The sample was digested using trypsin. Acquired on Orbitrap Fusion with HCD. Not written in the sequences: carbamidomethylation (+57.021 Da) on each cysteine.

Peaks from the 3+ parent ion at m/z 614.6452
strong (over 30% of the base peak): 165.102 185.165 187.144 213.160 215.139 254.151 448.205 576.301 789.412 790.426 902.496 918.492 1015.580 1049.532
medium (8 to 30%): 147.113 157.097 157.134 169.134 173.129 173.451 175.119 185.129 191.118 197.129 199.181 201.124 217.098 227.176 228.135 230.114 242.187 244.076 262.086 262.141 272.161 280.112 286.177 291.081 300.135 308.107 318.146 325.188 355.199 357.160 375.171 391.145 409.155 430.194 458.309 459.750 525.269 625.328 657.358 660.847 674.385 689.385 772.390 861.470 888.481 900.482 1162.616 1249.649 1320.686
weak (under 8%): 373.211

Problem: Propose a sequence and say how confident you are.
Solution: FCTLASLMGATLKGEDK, probability 0.99

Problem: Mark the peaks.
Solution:
m/z 918.492: y9
m/z 1049.532: y10
m/z 790.426: y7
m/z 448.205: y4
m/z 576.301: y5
m/z 254.151: internal LAS-18
m/z 308.107: b2
m/z 689.385: y6
m/z 1249.649: y12
m/z 262.141: y2
m/z 861.470: y8
m/z 1320.686: y13
m/z 272.161: internal LAS
m/z 525.269: y10(2+)
m/z 147.113: y1
m/z 1162.616: y11
m/z 900.482: y9-18
m/z 280.112: a2
m/z 409.155: b3
m/z 230.114: internal GAT
m/z 625.328: y12(2+)
m/z 660.847: y13(2+)
m/z 286.177: internal TLA
m/z 391.145: b3-18
m/z 357.160: internal CTL-18
m/z 430.194: y4-18
m/z 459.750: y9(2+)
m/z 375.171: internal CTL
m/z 373.211: internal TLAS

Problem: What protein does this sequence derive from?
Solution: Chaperonin HslO (hslO, D5RF94), residues 43 to 59.